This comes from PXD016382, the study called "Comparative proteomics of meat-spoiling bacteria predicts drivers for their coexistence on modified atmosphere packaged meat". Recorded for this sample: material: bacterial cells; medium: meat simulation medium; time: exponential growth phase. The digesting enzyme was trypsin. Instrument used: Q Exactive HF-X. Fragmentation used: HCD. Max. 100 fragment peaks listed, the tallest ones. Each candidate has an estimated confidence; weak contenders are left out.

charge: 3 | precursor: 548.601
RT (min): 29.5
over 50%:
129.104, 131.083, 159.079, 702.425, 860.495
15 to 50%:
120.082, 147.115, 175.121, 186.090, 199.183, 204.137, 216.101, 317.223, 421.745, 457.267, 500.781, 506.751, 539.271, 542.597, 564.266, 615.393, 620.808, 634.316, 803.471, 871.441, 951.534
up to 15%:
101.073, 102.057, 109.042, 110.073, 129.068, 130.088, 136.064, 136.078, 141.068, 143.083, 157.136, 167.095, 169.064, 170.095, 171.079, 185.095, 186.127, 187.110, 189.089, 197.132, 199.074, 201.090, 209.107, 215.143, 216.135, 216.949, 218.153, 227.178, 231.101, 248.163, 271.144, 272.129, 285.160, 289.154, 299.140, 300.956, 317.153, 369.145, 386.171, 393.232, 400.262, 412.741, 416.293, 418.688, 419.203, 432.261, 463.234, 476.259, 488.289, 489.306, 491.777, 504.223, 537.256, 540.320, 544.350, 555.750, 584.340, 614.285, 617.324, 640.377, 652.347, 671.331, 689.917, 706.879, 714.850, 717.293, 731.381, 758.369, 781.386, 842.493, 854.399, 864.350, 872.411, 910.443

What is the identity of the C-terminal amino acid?
Arginine, R.

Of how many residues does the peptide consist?
Residue count: 14.

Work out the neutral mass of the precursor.
By the relation M = (m/z − 1.00728) × 3, M is 1642.781 Da.

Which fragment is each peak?
y1 +R 175.121, y4 +LAE 488.289, y6 +NE 731.381, y7^2+ +H(cam) 463.234, y8^2+ +S 506.751, y9^2+ +D 564.266, y10^2+ +L 620.808, y11^2+ +T 671.331, y12^2+ +S 714.850, y13^2+ +S 758.369, b2 +QS 216.101, y9-NH3^2+ 555.750, b2-NH3 199.074, b4-H2O 386.171, b6-H2O 614.285, a1 101.073, precursor-H2O^3+ 542.597, Imm-E 102.057, Imm-H 110.073

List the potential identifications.
#1 QSSTLDSH(cam)NELAER - 90%

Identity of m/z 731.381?
The signal at m/z 731.381 is annotated y6: the last 6 residues (NELAER), charge 1+.

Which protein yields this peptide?
Large ribosomal subunit assembly factor BipA (typA, A0A2R8A0V0, Carnobacterium divergens), residues 30 to 43.